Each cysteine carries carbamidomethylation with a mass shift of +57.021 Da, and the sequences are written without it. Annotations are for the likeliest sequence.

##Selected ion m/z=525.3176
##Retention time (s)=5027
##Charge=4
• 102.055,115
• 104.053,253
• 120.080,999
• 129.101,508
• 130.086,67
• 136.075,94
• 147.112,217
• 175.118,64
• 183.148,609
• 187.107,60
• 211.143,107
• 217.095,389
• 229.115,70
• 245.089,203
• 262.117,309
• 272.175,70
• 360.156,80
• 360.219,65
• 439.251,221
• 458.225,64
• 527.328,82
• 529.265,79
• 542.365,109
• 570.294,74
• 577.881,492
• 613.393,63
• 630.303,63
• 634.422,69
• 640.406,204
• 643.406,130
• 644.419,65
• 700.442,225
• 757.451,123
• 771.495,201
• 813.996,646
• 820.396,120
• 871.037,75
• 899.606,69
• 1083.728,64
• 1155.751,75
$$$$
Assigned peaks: {"y1": 147.112, "y4": 360.219, "y7": 643.406, "y8": 771.495, "y9": 899.606, "y11": 1083.728, "y11²⁺": 542.365, "y12²⁺": 577.881, "y13²⁺": 634.422, "y15²⁺": 757.451, "y16²⁺": 813.996, "b2": 262.117, "y1-H2O": 129.101, "y1-NH3": 130.086, "b2-NH3": 245.089, "internal PI-CO": 183.148, "internal PI": 211.143, "internal LD": 229.115, "internal LDM": 360.156, "internal PILD": 439.251, "internal PILDM": 570.294, "Imm-M": 104.053, "Imm-F": 120.080}
Assignment: FNPILDMLAALKKGIIGGVK, probability 0.99
Modified residues: none; Calculated mass: 2097.2384 Da; Share of listed intensity explained: 75%; Backbone bonds with an ion: 11 of 19; From protein: Phosphorylase b kinase regulatory subunit beta (PHKB, Q93100); Protein positions: 631-650; Neutral mass: 2097.241 Da; Order taken from the database: F1-N2, P3-I4, D6-M7, A10-L11, G14-I16, G17-V19

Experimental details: Taxon: Homo sapiens. Recorded for this sample: material: ejaculated spermatozoa. Enzyme used for proteolysis: trypsin. Fragmentation used: HCD.